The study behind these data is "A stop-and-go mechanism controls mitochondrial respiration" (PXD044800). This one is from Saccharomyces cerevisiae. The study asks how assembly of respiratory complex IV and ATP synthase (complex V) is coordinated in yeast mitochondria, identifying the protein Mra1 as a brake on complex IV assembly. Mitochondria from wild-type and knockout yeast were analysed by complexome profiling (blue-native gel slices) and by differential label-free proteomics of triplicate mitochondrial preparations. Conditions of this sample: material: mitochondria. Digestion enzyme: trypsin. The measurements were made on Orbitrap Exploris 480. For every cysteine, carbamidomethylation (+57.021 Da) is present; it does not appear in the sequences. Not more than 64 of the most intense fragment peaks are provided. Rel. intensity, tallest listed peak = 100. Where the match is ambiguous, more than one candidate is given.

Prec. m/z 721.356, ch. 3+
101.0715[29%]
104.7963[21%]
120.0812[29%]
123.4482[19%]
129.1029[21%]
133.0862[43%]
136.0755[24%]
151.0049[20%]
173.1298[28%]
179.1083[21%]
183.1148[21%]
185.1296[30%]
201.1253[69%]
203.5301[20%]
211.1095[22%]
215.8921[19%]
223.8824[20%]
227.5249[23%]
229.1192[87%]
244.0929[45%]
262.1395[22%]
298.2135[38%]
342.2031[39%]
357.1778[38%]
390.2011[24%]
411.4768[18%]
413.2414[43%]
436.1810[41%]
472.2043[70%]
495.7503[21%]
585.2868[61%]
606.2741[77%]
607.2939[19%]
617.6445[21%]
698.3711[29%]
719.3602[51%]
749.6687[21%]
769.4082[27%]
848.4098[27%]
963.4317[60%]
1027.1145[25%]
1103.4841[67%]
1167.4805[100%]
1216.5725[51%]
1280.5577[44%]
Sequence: [Formyl]-SLQDIIAILGM[Oxidation]DELSEQDK - 0.90
Calculated monoisotopic mass: 2161.0460 Da; Explained intensity: 71%; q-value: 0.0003; Species: Saccharomyces cerevisiae; Precursor neutral mass: 2161.046 Da; Order taken from the database: S1-L2, G10-M11, S15-E16, D18-K19
Fragment assignments: 101.0715 = imm Q, 129.1029 = y1-H2O, 185.1296 = IA internal, 201.1253 = a2, 211.1095 = b2-H2O, 229.1192 = b2, 244.0929 = QD internal, 262.1395 = y2, 298.2135 = IIA internal, 342.2031 = DII internal, 357.1778 = b3, 390.2011 = y3, 413.2414 = DIIA internal, 472.2043 = b4, 585.2868 = b5, 606.2741 = y5, 698.3711 = b6, 719.3602 = y6, 769.4082 = b7, 848.4098 = y7, 963.4317 = y8, 1103.4841 = y10-CH4SO, 1167.4805 = y10, 1216.5725 = y11-CH4SO, 1280.5577 = y11